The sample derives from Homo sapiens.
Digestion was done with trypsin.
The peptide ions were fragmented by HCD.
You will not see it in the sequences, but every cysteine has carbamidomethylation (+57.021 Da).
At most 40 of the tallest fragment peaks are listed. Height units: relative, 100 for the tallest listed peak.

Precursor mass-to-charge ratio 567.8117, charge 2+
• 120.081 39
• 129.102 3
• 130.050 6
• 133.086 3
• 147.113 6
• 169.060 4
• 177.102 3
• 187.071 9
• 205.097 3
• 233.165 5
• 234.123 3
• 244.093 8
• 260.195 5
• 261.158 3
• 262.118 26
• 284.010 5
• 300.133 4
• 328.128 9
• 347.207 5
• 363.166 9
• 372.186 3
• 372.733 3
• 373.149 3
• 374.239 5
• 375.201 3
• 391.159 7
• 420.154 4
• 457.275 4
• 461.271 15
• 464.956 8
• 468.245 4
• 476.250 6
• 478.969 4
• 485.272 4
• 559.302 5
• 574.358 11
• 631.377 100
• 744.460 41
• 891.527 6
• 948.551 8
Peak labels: 147.113 is y1 | 260.195 is y2 | 374.239 is y3 | 461.271 is y4 | 574.358 is y5 | 631.377 is y6 | 744.460 is y7 | 372.733 is y7^2+ | 891.527 is y8 | 948.551 is y9 | 187.071 is b2 | 244.093 is b3 | 391.159 is b4 | 129.102 is y1-H2O | 169.060 is b2-H2O | 373.149 is b4-H2O | 363.166 is a4 | 559.302 is p-NH3^2+ | 177.102 is int(GF-CO) | 205.097 is int(GF) | 233.165 is int(FL-CO) | 261.158 is int(FL) | 262.118 is int(GGF) | 372.186 is int(GLSN) | 375.201 is int(GGFL) | 120.081 is Imm-F
Peptide call: Q(deam)GGFLGLSNIK, high
Monoisotopic mass: 1133.6081 Da | Precursor neutral mass: 1133.609 Da | Residues the ladder does not order: Q1-G2